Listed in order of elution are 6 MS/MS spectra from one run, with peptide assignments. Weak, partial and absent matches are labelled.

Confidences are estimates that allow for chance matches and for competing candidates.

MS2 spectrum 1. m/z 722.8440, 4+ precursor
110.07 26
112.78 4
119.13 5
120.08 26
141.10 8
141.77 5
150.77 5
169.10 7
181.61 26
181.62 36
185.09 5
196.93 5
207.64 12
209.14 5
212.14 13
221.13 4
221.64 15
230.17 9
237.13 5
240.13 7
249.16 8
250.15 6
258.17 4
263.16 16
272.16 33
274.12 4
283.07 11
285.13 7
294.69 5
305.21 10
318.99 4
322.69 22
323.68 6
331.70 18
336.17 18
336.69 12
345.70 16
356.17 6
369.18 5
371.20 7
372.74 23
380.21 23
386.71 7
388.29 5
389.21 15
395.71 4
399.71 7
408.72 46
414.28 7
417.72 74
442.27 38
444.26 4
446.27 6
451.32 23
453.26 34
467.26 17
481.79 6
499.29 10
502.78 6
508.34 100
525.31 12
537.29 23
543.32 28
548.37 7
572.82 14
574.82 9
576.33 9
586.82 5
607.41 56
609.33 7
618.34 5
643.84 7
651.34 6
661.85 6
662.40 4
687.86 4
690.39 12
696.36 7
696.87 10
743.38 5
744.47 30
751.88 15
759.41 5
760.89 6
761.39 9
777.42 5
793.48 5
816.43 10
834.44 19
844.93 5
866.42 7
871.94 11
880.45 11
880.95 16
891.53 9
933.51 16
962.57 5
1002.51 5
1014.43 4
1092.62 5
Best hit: [TMTpro]-HTFSGVAS[Phospho]VES[Phospho]SSGEAFHVGK[TMTpro] (confidence 0.65); or [TMTpro]-HTFSGVAS[Phospho]VESSS[Phospho]GEAFHVGK[TMTpro] (confidence 0.20); or [TMTpro]-HTFSGVAS[Phospho]VESS[Phospho]SGEAFHVGK[TMTpro] (confidence 0.15)
Assigned peaks (first sequence): 110.07 [imm H] | 120.08 [imm F] | 209.14 [HV-CO internal] | 221.64 [b1++] | 237.13 [HV internal] | 263.16 [b2-H2O++] | 272.16 [b2++] | 285.13 [FH internal] | 305.21 [intact tag] | 336.69 [b3-H2O++] | 345.70 [b3++] | 356.17 [AFH internal] | 372.74 [y4++] | 380.21 [b4-H2O++] | 389.21 [b4++] | 408.72 [b5-H2O++] | 414.28 [a1] | 417.72 [b5++] | 442.27 [b1] | 446.27 [y5++] | 451.32 [y1] | 467.26 [b6++] | 481.79 [y6++] | 502.78 [b7++] | 508.34 [y2] | 525.31 [b2-H2O] | 537.29 [b8-H3PO4++] | 543.32 [b2] | 574.82 [y8++] | 586.82 [b9-H3PO4++] | 607.41 [y3] | 609.33 [y9-H2O++] | 618.34 [y9++] | 651.34 [b10-H3PO4++] | 661.85 [y10++] | 662.40 [a3] | 690.39 [b3] | 696.36 [y11-H3PO4++] | 696.87 [y11-H3PO4++ isotope] | 744.47 [y4] | 759.41 [b4-H2O] | 760.89 [y12-H3PO4++] | 761.39 [y12-H3PO4++ isotope] | 777.42 [b4] | 816.43 [b5-H2O] | 834.44 [b5] | 891.53 [y5] | 933.51 [b6] | 962.57 [y6]

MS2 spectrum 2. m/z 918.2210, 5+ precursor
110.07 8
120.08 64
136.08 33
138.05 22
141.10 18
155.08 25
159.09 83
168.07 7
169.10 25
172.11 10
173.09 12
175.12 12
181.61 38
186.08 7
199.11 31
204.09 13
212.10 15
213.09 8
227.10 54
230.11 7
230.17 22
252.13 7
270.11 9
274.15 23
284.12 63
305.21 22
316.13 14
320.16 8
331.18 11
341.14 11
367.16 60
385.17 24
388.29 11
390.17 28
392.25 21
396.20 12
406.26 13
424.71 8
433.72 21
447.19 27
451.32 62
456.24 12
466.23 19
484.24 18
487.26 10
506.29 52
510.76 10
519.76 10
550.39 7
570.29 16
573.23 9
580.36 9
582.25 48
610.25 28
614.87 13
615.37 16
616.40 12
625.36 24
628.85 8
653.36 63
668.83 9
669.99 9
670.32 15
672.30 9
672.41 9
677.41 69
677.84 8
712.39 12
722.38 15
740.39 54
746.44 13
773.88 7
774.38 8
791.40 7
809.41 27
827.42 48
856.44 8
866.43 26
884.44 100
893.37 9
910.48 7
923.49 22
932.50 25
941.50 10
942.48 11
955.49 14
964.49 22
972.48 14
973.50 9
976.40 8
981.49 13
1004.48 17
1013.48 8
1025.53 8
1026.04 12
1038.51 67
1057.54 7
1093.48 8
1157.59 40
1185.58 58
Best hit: [TMTpro]-SNFSSGPGFPEYGYPADTVWPAM[Oxidation]EQVSSRPT[Phospho]S[Phospho]PEK[TMTpro] (confidence 0.30); or [TMTpro]-SNFSSGPGFPEYGYPADTVWPAM[Oxidation]EQVS[Phospho]SRPTS[Phospho]PEK[TMTpro] (confidence 0.30); or [TMTpro]-SNFSSGPGFPEYGYPADTVWPAM[Oxidation]EQVSS[Phospho]RPTS[Phospho]PEK[TMTpro] (confidence 0.25)
Assigned peaks (first sequence): 120.08 [imm F] | 136.08 [imm Y] | 141.10 [PA-CO internal] | 155.08 [GP internal] | 159.09 [imm W] | 169.10 [PA internal] | 199.11 [PE-CO internal] | 212.10 [GPG internal] | 227.10 [PE internal] | 284.12 [PAD internal] | 305.21 [intact tag] | 316.13 [PAM[Oxidation] internal] | 385.17 [PADT internal] | 390.17 [PEY internal] | 392.25 [b1] | 447.19 [PEYG internal] | 451.32 [y1] | 484.24 [PADTV internal] | 506.29 [b2] | 573.23 [PAM[Oxidation]EQ internal] | 580.36 [y2] | 610.25 [PEYGY internal] | 625.36 [a3] | 653.36 [b3] | 670.32 [PADTVW internal] | 672.30 [PAM[Oxidation]EQV internal] | 677.41 [y3] | 677.84 [y9-H3PO4++] | 712.39 [a4] | 722.38 [b4-H2O] | 740.39 [b4] | 746.44 [y4-H3PO4] | 791.40 [y11-H3PO4++] | 809.41 [b5-H2O] | 827.42 [b5] | 856.44 [a6] | 866.43 [b6-H2O] | 884.44 [b6] | 981.49 [b7] | 1013.48 [y15-H3PO4++] | 1038.51 [b8] | 1157.59 [a9] | 1185.58 [b9]

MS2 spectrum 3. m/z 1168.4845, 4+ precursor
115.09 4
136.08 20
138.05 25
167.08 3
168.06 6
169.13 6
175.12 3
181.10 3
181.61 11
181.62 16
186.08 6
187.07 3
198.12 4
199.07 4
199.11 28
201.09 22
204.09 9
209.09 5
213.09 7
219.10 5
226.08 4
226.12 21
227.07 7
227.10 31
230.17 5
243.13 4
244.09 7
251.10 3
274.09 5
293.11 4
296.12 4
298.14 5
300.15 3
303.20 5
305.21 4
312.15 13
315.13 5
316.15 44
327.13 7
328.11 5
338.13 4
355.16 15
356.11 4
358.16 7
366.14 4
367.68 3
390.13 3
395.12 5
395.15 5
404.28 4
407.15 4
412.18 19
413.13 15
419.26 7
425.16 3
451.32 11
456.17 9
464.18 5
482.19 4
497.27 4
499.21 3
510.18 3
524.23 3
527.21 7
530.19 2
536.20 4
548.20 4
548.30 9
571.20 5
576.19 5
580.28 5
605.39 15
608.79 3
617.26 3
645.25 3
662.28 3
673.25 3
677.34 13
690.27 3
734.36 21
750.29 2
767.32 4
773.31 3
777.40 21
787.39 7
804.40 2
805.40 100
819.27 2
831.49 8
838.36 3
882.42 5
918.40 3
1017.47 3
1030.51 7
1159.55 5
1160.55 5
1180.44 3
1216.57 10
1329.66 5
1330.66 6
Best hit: [TMTpro]-NEEGAPQEGILEDMPVDPDNEAYEMPS[Phospho]EEGYQDYEPEA (confidence 0.40); or [TMTpro]-NEEGAPQEGILEDMPVDPDNEAYEMPSEEGYQDY[Phospho]EPEA (confidence 0.20); or [TMTpro]-NEEGAPQEGILEDMPVDPDNEAYEMPSEEGY[Phospho]QDYEPEA (confidence 0.15); or [TMTpro]-NEEGAPQEGILEDMPVDPDNEAY[Phospho]EMPSEEGYQDYEPEA (confidence 0.15)
Assigned peaks (first sequence): 136.08 [imm Y] | 201.09 [y2-H2O] | 219.10 [y2] | 226.12 [GAP internal] | 298.14 [y3-H2O] | 300.15 [EGI internal] | 305.21 [intact tag] | 312.15 [PVD internal] | 315.13 [QEG internal] | 316.15 [y3] | 327.13 [PDN internal] | 328.11 [DPD internal] | 355.16 [PQE internal] | 358.16 [LED internal] | 407.15 [YQD internal] | 412.18 [PQEG internal] | 419.26 [b1] | 456.17 [PDNE internal] | 464.18 [GYQD internal] | 524.23 [PVDPD internal] | 527.21 [PDNEA internal] | 536.20 [QDYE internal] | 548.30 [b2] | 677.34 [b3] | 690.27 [PDNEAY internal] | 734.36 [b4] | 777.40 [a5] | 787.39 [b5-H2O] | 805.40 [b5] | 1030.51 [b7] | 1159.55 [b8] | 1160.55 [b8 isotope] | 1216.57 [b9] | 1329.66 [b10] | 1330.66 [b10 isotope]

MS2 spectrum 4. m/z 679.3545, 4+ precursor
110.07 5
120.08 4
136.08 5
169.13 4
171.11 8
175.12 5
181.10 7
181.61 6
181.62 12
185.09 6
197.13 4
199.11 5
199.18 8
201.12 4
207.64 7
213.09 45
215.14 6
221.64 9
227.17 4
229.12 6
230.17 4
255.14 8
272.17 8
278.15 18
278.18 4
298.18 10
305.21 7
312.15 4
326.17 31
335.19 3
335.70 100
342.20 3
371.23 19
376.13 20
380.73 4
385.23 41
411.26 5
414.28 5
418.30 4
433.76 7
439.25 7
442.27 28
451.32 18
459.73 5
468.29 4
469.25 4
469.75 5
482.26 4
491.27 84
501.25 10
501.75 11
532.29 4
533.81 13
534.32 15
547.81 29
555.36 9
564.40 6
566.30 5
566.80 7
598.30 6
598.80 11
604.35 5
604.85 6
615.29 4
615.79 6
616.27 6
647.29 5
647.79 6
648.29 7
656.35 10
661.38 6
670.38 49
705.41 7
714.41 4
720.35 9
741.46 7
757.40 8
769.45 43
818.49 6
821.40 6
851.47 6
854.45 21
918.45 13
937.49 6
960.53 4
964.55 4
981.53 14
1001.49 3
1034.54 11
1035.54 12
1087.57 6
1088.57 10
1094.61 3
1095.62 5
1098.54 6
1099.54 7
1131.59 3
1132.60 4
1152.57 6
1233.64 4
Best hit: [TMTpro]-HLDVPDIIITPPT[Phospho]PTGMM[Oxidation]LPR (confidence 0.90); or [TMTpro]-HLDVPDIIITPPT[Phospho]PTGM[Oxidation]MLPR (confidence 0.05)
Formula: C112[13C]7H198N27[15N]2O36PS2 | Calculated monoisotopic mass: 2713.3909 Da | Bond coverage: 15 of 20
Assigned peaks (first sequence): 110.07 [imm H] | 169.13 [VP-CO internal] | 171.11 [TP-CO internal] | 175.12 [y1] | 181.10 [TP-H2O internal] | 185.09 [PD-CO internal] | 197.13 [VP internal] | 199.11 [TP internal] | 199.18 [II-CO internal] | 201.12 [LD-CO internal] | 213.09 [PD internal] | 215.14 [IT internal] | 221.64 [b1++] | 227.17 [II internal] | 229.12 [LD internal] | 255.14 [y2-NH3] | 272.17 [y2] | 278.18 [b2++] | 305.21 [intact tag] | 312.15 [DVP internal] | 326.17 [PDI internal] | 335.70 [b3++] | 342.20 [DII internal] | 376.13 [PPT[Phospho] internal] | 385.23 [b4++] | 414.28 [a1] | 433.76 [b5++] | 439.25 [PDII internal] | 442.27 [b1] | 459.73 [y8++] | 468.29 [y4-CH4SO] | 482.26 [b6-H2O++] | 491.27 [b6++] | 501.25 [y9-H3PO4++] | 501.75 [y9-H3PO4++ isotope] | 532.29 [y4] | 547.81 [b7++] | 555.36 [b2] | 598.30 [y11-H3PO4++] | 604.35 [b8++] | 604.85 [b8++ isotope] | 615.29 [y11-CH4SO++] | 647.29 [y11++] | 647.79 [y11++ isotope] | 648.29 [y11++ 2nd isotope] | 656.35 [y6-CH4SO] | 670.38 [b3] | 720.35 [y6] | 741.46 [a4] | 757.40 [y7-CH4SO] | 769.45 [b4] | 821.40 [y7] | 854.45 [y8-CH4SO] | 918.45 [y8] | 981.53 [b6] | 1001.49 [y9-H3PO4] | 1094.61 [b7] | 1098.54 [y10-H3PO4] | 1099.54 [y10-H3PO4 isotope]

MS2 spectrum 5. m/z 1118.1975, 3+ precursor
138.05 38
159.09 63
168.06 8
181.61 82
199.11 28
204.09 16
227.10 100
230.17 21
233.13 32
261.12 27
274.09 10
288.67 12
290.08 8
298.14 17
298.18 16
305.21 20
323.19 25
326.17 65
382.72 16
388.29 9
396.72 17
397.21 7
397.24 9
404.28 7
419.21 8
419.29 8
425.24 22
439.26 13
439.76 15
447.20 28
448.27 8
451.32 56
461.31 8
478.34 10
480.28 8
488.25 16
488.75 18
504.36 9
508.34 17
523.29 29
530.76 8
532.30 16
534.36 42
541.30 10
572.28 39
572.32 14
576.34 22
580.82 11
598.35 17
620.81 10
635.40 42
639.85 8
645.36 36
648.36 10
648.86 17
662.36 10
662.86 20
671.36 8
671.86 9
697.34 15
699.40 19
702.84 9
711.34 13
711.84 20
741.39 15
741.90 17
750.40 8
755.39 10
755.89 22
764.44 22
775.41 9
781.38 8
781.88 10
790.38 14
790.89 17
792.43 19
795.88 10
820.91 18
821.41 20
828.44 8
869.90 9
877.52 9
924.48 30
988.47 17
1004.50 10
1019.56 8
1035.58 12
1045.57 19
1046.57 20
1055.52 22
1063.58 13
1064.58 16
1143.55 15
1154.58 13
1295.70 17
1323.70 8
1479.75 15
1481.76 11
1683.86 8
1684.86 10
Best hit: [TMTpro]-RDS[Phospho]FIGTPYWMAPEVVMC[Carbamidomethyl]ETM[Oxidation]K[TMTpro] (confidence 0.99)
Formula: C133[13C]14H229N30[15N]4O44PS4 | Calculated monoisotopic mass: 3351.5698 Da | Bond coverage: 10 of 21
Assigned peaks: 159.09 [imm W] | 288.67 [b2++] | 298.14 [APE internal] | 305.21 [intact tag] | 323.19 [b3-H3PO4++] | 326.17 [PEV internal] | 396.72 [b4-H3PO4++] | 397.21 [APEV internal] | 425.24 [PEVV internal] | 447.20 [PYW internal] | 451.32 [y1] | 461.31 [b1] | 530.76 [b6++] | 532.30 [b7-H3PO4++] | 534.36 [y2-CH4SO] | 572.28 [b7-H2O++] | 576.34 [b2] | 580.82 [b8-H3PO4++] | 598.35 [y2] | 620.81 [b8-H2O++] | 635.40 [y3-CH4SO] | 645.36 [b3-H3PO4] | 662.36 [b9-H3PO4++] | 699.40 [y3] | 711.34 [b9++] | 711.84 [b9++ isotope] | 755.39 [b10-H3PO4++] | 764.44 [y4-CH4SO] | 792.43 [b4-H3PO4] | 820.91 [b11-H3PO4++] | 821.41 [b11-H3PO4++ isotope] | 828.44 [y4] | 869.90 [b11++] | 924.48 [y5-CH4SO] | 988.47 [y5] | 1055.52 [y6-CH4SO] | 1063.58 [b7-H3PO4] | 1064.58 [b7-H3PO4 isotope] | 1143.55 [b7-H2O] | 1154.58 [y7-CH4SO] | 1323.70 [b9-H3PO4] | 1479.75 [y10-CH4SO]

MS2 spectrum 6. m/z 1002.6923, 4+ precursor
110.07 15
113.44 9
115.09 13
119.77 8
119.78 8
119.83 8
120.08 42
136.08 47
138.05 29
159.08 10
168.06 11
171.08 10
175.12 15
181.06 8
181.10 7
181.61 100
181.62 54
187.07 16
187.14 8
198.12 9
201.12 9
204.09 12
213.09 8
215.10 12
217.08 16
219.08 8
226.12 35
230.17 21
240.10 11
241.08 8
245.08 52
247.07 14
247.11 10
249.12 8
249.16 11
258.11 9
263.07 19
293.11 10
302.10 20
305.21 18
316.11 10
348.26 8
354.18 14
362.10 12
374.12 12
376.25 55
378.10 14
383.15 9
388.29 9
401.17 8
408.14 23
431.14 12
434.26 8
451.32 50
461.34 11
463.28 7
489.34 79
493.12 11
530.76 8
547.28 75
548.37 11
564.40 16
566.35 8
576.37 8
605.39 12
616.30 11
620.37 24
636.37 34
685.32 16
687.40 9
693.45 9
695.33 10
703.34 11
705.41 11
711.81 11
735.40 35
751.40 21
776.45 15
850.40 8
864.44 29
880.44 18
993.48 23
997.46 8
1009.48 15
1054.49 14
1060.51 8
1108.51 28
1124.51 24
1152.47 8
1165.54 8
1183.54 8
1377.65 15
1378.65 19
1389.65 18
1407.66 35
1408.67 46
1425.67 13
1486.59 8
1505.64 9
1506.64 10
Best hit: [TMTpro]-ALMDEEDM[Oxidation]DDVVDADEYLIPQQGFFSS[Phospho]PSTSR (confidence 0.85)
Formula: C162[13C]7H257N38[15N]2O66PS2 | Calculated monoisotopic mass: 4006.7338 Da | Bond coverage: 11 of 31
Assigned peaks: 120.08 [imm F] | 136.08 [imm Y] | 175.12 [y1] | 302.10 [DAD internal] | 305.21 [intact tag] | 316.11 [ADE internal] | 348.26 [a1] | 354.18 [PQQ internal] | 374.12 [DEE internal] | 376.25 [b1] | 378.10 [DM[Oxidation]D internal] | 401.17 [VDAD internal] | 408.14 [DEY internal] | 431.14 [DADE internal] | 461.34 [a2] | 489.34 [b2] | 493.12 [DM[Oxidation]DD internal] | 547.28 [y5] | 616.30 [y6-H3PO4] | 620.37 [b3] | 703.34 [y7-H3PO4] | 735.40 [b4] | 850.40 [y8-H3PO4] | 864.44 [b5] | 993.48 [b6] | 997.46 [y9-H3PO4] | 1054.49 [y10-H3PO4] | 1108.51 [b7] | 1152.47 [y10] | 1407.66 [y13-H3PO4] | 1408.67 [y13-H3PO4 isotope] | 1505.64 [y13] | 1506.64 [y13 isotope]

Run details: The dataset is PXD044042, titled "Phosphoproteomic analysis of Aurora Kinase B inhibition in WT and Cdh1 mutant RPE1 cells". The specimen is from Homo sapiens. The study asks how inhibition of Aurora kinase B with barasertib changes protein phosphorylation in wild-type and Cdh1 mutant RPE1 cells. Conditions were multiplexed with TMT16 labelling, and phosphopeptides were enriched and analysed; both runs hold the pooled labelled mix. The sample: strain: RPE1; material: cells; tmt mix: wild type and Cdh1 mutant, barasertib and untreated. Protease used: trypsin. Spectra from Orbitrap Eclipse, fragmentation method HCD.